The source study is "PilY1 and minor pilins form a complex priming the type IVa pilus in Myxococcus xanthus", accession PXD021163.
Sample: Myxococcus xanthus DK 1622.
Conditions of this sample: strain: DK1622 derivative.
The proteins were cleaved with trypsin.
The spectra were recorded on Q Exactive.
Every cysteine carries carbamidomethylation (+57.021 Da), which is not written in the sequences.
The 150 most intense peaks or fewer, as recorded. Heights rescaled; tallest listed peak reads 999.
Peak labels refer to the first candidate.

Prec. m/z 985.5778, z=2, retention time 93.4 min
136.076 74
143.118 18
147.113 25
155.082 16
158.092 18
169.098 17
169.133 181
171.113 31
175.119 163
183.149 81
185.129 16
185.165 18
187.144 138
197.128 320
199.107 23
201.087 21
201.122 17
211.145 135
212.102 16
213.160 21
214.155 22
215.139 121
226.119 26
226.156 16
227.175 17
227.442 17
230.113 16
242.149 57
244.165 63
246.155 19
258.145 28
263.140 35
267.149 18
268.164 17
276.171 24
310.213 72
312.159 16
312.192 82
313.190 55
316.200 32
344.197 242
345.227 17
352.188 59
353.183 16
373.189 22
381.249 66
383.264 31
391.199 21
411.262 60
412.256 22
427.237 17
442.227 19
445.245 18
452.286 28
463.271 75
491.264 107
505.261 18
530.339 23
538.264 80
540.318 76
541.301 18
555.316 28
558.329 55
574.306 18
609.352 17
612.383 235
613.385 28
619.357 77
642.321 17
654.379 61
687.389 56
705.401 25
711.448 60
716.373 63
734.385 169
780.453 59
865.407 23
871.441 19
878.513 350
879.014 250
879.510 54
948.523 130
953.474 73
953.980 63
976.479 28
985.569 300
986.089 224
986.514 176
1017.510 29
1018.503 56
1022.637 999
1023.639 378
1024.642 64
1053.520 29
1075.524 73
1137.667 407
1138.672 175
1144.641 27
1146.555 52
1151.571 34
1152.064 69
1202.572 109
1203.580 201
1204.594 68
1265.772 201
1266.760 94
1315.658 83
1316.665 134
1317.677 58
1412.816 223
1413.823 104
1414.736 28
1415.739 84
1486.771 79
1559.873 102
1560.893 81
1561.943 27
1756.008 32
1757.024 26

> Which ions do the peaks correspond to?
y1 175.119
y2 246.155
y3 345.227
y6 612.383
y7 711.448
y10 1022.637
y11 1137.667
y12 1265.772
y13 1412.816
y14 1559.873
y14++ 780.453
y16 1756.008
y16++ 878.513
b2 215.139
b3 312.192
b4 411.262
b5 558.329
b6 705.401
b8 948.523
y1-NH3 158.092
b2-H2O 197.128
b5-H2O 540.318
b6-H2O 687.389
a2 187.144
a4 383.264
int AV-CO 143.118
int PA 169.098
int AV 171.113
int LP-CO 183.149
int LV-CO 185.165
int PT 199.107
int LP 211.145
int LV 213.160
int VPA 268.164
int FK 276.171
int LPV 310.213
int PVF 344.197
int LVPA 381.249
int FKD 391.199
int KDPT 442.227
int PVFF 491.264
int FFKD 538.264
int PVFFK 619.357
int PVFFKD 734.385
y6 iso1 613.385
y16++ iso1 879.014
y16++ iso2 879.510
y10 iso1 1023.639
y10 iso2 1024.642
y11 iso1 1138.672
y13 iso1 1413.823
y16 iso1 1757.024

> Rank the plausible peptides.
TLPVFFKDPTLVPAVVAR
Estimated confidence: confident

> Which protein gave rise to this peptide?
Social motility and stimulation tgl protein (MXAN_3083, Q1D7T7), residues 120 to 137.

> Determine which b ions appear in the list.
b2, b3, b4, b5, b6 and b8.

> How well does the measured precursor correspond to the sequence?
The theoretical value, m/z 985.5773, yields a relative error of +0.5 ppm.